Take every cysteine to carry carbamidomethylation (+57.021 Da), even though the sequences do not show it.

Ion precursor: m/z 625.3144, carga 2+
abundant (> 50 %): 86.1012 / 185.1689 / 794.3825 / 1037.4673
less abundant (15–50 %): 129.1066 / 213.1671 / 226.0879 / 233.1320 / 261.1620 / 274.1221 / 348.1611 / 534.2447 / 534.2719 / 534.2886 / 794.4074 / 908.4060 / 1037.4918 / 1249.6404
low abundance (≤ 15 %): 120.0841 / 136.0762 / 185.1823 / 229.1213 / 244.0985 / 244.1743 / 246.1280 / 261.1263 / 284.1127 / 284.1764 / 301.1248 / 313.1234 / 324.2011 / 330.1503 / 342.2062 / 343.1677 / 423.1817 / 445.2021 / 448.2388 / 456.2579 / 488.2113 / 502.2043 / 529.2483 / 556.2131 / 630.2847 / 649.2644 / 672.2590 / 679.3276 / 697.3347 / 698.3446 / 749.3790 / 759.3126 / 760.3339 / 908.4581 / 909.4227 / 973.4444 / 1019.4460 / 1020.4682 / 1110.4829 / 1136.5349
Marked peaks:
y4: 534.27
y5: 697.33
y6: 794.38
y8: 1037.47
y9: 1136.53
b3: 342.21
y5-H2O: 679.33
y8-H2O: 1019.45
b6-H2O: 698.34
immonium Y: 136.08
Likeliest peptide: LVENPYSWNK, 0.99
Modifications: none | Elemental formula: C58H84N14O17 | Theoretical neutral mass: 1248.6139 Da | Error: +0.3 ppm | Bond coverage: 6 of 9 | Taxon: Schistosoma haematobium | Precursor neutral mass: 1248.614 Da | Residues the ladder does not order: S7-K10

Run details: The sample under study is from Schistosoma haematobium. The sample: run type: fraction series; strain: Egyptian strain; extract: OFFGEL fraction, trypsin digest; fraction: 11. The digest was prepared with trypsin. Instrument | TripleTOF 5600.